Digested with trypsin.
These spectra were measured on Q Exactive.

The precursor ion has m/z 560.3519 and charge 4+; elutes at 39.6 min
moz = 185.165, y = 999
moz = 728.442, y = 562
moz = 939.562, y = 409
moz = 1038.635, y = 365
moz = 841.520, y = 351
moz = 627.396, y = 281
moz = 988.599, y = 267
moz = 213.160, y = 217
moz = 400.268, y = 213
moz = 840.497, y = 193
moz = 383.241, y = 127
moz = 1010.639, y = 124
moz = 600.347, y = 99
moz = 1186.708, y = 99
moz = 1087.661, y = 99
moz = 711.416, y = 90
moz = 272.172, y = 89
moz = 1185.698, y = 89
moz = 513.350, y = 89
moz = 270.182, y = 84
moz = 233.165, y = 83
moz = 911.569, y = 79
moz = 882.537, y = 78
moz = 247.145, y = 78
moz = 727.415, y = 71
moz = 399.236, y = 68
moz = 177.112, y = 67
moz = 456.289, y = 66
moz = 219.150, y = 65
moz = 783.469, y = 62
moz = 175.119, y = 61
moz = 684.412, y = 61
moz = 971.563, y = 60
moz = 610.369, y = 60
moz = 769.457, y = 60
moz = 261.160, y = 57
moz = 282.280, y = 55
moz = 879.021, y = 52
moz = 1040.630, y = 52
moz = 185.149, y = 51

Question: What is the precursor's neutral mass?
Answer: 2237.378 Da, the result of (m/z minus 1.00728) times 4.

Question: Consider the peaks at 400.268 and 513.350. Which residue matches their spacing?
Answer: Measured gap 113.082 versus residue mass 113.084: a match to leucine or isoleucine (L/I).

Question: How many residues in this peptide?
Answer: Peptide length = 20 residues.

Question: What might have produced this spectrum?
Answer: {"LVGVISVRDLVVFLTNLPRK": 0.98}

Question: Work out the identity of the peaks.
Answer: a_2 185.165 | y_6 728.442 | b_9 939.562 | y_7 841.520 | y_5 627.396 | y_8 988.599 | b_2 213.160 | y_3 400.268 | y_3-17 383.241 | y_9 1087.661 | y_6-17 711.416 | y_4 513.350 | b_3 270.182 | internal FL-28 233.165 | a_9 911.569 | internal VF 247.145 | internal VF-28 219.150 | y_8-17 971.563 | y_5-17 610.369 | internal FL 261.160 | y_15^2 879.021

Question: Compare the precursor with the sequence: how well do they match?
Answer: Using the theoretical m/z of 560.3479, one obtains an error of +7.2 ppm.

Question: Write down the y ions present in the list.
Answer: y3, y4, y5, y6, y7, y8, y9 and y15.

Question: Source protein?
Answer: CBS domain-containing protein (NITMOv2_1775, A0A0K2GB69), residues 111 to 130.